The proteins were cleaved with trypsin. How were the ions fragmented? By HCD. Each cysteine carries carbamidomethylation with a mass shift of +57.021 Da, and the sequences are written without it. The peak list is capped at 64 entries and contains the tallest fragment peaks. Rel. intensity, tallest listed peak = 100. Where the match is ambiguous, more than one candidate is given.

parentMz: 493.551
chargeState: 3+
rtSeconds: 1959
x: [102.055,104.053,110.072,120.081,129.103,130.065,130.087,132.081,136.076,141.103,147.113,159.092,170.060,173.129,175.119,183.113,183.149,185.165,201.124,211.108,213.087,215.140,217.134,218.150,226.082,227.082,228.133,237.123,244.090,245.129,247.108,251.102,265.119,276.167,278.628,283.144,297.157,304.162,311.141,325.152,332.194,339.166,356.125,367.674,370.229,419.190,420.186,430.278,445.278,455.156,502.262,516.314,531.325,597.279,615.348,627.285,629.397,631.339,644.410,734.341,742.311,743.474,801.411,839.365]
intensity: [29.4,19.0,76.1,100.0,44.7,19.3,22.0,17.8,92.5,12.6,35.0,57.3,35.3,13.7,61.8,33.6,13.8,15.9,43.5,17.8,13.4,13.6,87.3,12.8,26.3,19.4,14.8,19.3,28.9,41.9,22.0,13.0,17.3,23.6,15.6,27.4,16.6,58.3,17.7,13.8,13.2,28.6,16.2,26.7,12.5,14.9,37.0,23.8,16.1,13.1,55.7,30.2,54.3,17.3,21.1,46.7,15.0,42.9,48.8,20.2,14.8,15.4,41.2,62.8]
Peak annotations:
175.119 → y1
304.162 → y2
419.190 → y3
278.628 → y4++
627.285 → y5
742.311 → y6
839.365 → y7
420.186 → y7++
245.129 → b2
217.134 → a2
102.055 → imm(E)
104.053 → imm(M)
110.072 → imm(H)
120.081 → imm(F)
136.076 → imm(Y)
Best match: PFYTMPDAHDER [99%]
Elemental formula: C65H91N17O21S; Share of listed intensity explained: 39%; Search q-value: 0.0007; Order not shown by the fragments: P1-F2, Y3-M5